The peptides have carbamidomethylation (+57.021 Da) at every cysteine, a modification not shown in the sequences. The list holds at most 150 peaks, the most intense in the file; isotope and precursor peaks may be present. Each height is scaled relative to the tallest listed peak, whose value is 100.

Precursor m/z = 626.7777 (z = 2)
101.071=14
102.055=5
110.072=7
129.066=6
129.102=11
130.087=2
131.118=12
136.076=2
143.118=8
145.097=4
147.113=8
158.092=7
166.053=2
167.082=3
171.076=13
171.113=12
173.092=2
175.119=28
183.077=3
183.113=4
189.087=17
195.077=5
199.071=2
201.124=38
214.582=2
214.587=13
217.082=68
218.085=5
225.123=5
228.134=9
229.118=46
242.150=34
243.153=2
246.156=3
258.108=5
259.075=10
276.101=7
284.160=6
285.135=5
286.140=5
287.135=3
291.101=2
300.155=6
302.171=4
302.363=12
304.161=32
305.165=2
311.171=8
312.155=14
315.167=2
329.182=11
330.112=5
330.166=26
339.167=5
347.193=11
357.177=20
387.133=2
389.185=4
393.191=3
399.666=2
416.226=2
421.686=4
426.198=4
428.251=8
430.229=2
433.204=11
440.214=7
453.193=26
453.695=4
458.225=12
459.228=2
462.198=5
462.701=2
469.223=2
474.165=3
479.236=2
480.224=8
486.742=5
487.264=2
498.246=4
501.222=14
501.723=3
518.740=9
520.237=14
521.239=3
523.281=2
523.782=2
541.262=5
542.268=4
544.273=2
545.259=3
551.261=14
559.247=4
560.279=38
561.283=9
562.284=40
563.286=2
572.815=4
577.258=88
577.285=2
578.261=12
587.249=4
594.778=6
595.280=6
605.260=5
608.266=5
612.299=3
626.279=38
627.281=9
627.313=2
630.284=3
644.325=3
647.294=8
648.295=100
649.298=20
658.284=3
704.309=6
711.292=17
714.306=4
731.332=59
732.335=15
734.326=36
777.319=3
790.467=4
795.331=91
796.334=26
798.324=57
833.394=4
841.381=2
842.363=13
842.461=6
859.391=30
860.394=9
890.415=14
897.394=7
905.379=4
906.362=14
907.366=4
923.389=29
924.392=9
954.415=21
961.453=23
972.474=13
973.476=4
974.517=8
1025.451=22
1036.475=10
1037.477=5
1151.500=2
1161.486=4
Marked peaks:
- imm(Q), 101.071
- imm(E), 102.055
- internal AG, 129.066
- y1-17, 158.092
- y1, 175.119
- a2, 189.087
- b2-18, 199.071
- internal DL-28, 201.124
- b2, 217.082
- b2 M+1, 218.085
- internal DL, 229.118
- internal LQ, 242.150
- internal LQ M+1, 243.153
- internal QM[Oxidation], 276.101
- y2-17, 287.135
- a3, 302.171
- y2, 304.161
- y2 M+1, 305.165
- b3-18, 312.155
- b3, 330.166
- internal DLQ, 357.177
- internal LQM[Oxidation], 389.185
- a4, 430.229
- y3, 433.204
- b4-18, 440.214
- y8-18^2, 453.193
- y8-18^2 M+1, 453.695
- b4, 458.225
- b4 M+1, 459.228
- y8^2, 462.198
- y8^2 M+1, 462.701
- y9-64^2, 486.742
- y9^2, 518.740
- y4, 520.237
- y4 M+1, 521.239
- b5-64, 541.262
- y5-18, 559.247
- y5, 577.258
- y5 M+1, 578.261
- b5-18, 587.249
- precursor-64^2, 594.778
- precursor-64^2 M+1, 595.280
- b5, 605.260
- b6-64, 612.299
- y6-18, 630.284
- y6, 648.295
- y6 M+1, 649.298
- b6-18, 658.284
- y7-64, 731.332
- y7-64 M+1, 732.335
- y7-18, 777.319
- y7, 795.331
- y7 M+1, 796.334
- y8-64, 859.391
- y8-64 M+1, 860.394
- y8-18, 905.379
- y8-17, 906.362
- y8-17 M+1, 907.366
- y8, 923.389
- y8 M+1, 924.392
- y9-64, 972.474
- y9-64 M+1, 973.476
- y9, 1036.475
- y9 M+1, 1037.477
- y10, 1151.500
Possible identities: {"TDLQM[Oxidation]AGSEER": "confident, 99%"}
PTMs: oxidation on M5
Precursor mass error: +0.6 ppm
Intensity explained: 60%
Order not fixed by the main ion series: none

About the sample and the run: Taxon: Legionella pneumophila. Enzyme used for proteolysis: trypsin. The instrument in this experiment was Q Exactive; ions were fragmented by HCD.